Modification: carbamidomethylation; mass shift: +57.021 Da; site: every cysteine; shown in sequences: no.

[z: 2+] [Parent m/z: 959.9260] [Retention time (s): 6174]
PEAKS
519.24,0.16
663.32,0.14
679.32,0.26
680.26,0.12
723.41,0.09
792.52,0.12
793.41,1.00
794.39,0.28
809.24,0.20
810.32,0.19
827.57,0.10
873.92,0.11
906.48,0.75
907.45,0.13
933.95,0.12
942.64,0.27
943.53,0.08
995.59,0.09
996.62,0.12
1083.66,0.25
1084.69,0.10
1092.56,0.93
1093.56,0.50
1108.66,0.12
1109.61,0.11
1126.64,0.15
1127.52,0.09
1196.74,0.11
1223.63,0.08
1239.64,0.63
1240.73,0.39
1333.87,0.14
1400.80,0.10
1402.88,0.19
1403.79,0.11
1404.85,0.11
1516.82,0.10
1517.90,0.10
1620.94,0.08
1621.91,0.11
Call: TAETNYFWLNCGYNR(+10.01)
Posterior probability: 99%
Mods: a heavy SILAC label on R15; Formula: C79[13C]6H117N19[15N]4O26S; Calculated mass: 1917.8344 Da; Error: +1.6 ppm; Intensity explained: 67%; Bond coverage: 8 of 14; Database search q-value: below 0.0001; Protein match: Uncharacterized protein (NWMN_2045, A0A0H3K9S4); Protein positions: 2-16; Order not fixed by the main ion series: T1-A2, E3-T4, N5-Y6, G12-R15
Fragment assignments: 519.24 = y4 | 679.32 = y5 | 793.41 = y6 | 906.48 = y7 | 1092.56 = y8 | 1239.64 = y9 | 1516.82 = y11 | 873.92 = y13 2+ | 827.57 = b7 | 1126.64 = b9 | 1400.80 = b11 | 663.32 = b6-NH3 | 995.59 = b8-H2O | 1108.66 = b9-H2O | 1223.63 = b10-NH3 | 680.26 = y5 isotope | 794.39 = y6 isotope | 907.45 = y7 isotope | 1093.56 = y8 isotope | 1127.52 = b9 isotope | 1517.90 = y11 isotope

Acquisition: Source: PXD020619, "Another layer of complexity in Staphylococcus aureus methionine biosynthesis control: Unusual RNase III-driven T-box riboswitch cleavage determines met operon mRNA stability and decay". Sample organism: Staphylococcus aureus subsp. aureus str. Newman. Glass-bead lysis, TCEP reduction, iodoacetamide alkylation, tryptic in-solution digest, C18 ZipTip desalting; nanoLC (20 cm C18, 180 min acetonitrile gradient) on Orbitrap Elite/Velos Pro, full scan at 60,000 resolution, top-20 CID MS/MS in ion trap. Protease for the digest: trypsin. Dissociation method: CID. The fragment scans are low resolution (about ±0.5 m/z).